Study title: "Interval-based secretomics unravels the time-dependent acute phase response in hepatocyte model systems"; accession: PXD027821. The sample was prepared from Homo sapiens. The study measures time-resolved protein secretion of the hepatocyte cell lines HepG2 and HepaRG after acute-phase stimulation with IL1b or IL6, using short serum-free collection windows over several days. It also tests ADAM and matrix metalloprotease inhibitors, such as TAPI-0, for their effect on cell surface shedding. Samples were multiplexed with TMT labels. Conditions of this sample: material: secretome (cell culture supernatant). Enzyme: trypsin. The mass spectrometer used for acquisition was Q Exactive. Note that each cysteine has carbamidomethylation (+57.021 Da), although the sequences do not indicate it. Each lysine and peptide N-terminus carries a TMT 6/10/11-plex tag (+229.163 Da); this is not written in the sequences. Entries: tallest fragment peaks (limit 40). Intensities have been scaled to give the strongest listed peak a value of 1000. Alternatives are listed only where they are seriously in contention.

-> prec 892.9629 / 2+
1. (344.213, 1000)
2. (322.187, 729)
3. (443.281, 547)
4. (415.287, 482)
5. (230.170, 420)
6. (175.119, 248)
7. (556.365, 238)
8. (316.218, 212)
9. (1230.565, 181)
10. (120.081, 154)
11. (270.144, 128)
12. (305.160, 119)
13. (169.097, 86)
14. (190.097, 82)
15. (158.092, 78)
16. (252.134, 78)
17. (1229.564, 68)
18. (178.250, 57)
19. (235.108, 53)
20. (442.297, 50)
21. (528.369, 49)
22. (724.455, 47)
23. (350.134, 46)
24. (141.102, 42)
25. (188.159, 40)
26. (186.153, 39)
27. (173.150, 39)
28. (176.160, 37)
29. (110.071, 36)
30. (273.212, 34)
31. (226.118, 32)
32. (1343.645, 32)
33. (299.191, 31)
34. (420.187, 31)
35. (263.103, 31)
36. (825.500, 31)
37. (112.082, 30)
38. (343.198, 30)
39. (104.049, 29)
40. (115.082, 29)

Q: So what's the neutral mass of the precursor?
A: 1783.911 Da, found by subtracting 1.00728 from the m/z and multiplying the difference by 2.

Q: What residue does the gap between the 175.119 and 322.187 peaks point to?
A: Observed 147.068, residue mass 147.068, matched to phenylalanine (F).

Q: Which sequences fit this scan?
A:
#1 NVIPATMSASFDFR - very high

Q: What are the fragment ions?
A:
120.081 imm. F
141.102 PA-CO internal
158.092 y1-NH3
169.097 PA internal
175.119 y1
230.170 intact tag
235.108 SF internal
252.134 PAT-H2O internal
263.103 FD internal
270.144 PAT internal
305.160 y2-NH3
316.218 a1
322.187 y2
344.213 b1
350.134 SFD internal
415.287 a2
420.187 y3-NH3
443.281 b2
528.369 a3
556.365 b3
724.455 b5
825.500 b6
1229.564 y11

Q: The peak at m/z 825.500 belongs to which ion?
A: That's b6 at m/z 825.500, in other words the first 6 residues (NVIPAT), charge 1+.

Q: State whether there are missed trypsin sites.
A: No.

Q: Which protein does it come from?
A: Aminoacylase-1 (ACY1, Q03154), residues 263 to 276.

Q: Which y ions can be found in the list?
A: y1, y2 and y11.